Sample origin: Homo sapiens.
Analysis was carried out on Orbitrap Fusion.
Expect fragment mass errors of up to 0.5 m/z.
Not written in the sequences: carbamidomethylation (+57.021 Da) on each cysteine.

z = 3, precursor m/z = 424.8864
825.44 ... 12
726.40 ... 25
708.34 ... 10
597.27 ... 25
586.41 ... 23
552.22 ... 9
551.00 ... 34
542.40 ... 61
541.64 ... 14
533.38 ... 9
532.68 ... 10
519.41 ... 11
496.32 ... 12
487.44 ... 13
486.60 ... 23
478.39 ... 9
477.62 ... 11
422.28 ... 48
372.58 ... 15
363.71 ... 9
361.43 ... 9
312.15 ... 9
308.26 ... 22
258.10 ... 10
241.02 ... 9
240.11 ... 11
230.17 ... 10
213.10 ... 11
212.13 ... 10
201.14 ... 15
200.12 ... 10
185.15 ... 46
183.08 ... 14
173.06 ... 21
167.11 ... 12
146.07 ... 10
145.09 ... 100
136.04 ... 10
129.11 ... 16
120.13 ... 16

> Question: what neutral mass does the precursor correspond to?
(m/z − 1.00728) × 3 = 1271.637 Da.

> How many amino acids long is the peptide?
A total of 10 residues.

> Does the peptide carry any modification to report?
The answer is yes: a heavy SILAC label on R9 and a heavy SILAC label on R10.

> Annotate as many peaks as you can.
Y immonium 136.04; a2 145.09; y1-18 167.11; b2 173.06; y1 185.15; y4^2+ 308.26; y5^2+ 372.58; y6^2+ 422.28; y3-18 496.32; y8^2+ 551.00; y9^2+ 586.41; y4-18 597.27

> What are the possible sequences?
#1 TAQEVETYR[Label:13C(6)15N(4)]R[Label:13C(6)15N(4)] (0.99)

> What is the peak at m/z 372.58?
m/z 372.58 is assigned as y5^2+, that is, the last 5 residues (ETYRR), charge 2+.

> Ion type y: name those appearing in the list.
y1, y4, y5, y6, y8 and y9.